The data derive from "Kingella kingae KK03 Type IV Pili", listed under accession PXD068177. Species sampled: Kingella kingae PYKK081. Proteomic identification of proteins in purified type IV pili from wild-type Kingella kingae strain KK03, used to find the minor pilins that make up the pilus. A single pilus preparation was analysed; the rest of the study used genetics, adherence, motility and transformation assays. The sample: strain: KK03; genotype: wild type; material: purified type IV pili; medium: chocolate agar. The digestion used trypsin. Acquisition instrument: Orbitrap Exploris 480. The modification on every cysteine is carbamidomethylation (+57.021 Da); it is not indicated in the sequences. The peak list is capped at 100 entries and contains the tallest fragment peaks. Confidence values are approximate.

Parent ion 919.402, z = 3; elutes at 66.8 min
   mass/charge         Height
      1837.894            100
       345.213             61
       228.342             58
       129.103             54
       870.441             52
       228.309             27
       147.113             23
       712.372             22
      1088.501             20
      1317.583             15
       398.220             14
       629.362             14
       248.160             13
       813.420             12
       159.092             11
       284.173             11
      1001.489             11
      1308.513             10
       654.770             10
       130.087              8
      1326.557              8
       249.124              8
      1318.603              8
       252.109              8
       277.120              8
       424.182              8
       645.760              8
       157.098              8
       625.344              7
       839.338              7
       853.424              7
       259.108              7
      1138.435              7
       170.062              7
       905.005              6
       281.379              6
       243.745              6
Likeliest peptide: EFFLHDSM(+15.99)DTSLNDSMGTSGAVNHK
Match confidence: very high, 98%
PTMs: oxidation on M8
Monoisotopic mass: 2755.1854 Da
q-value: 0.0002
Precursor neutral mass: 2755.184 Da
Peak annotations: 129.103 is y1-H2O | 130.087 is y1-NH3 | 147.113 is y1 | 249.124 is a2 | 252.109 is int(NH) | 259.108 is b2-H2O | 277.120 is b2 | 284.173 is y2 | 398.220 is y3 | 424.182 is b3 | 625.344 is y6 | 654.770 is b11-H2O++ | 712.372 is y7 | 813.420 is y8 | 853.424 is y9-NH3 | 870.441 is y9 | 1001.489 is y10 | 1088.501 is y11 | 1138.435 is b9 | 1308.513 is b11-H2O | 1317.583 is y13 | 1326.557 is b11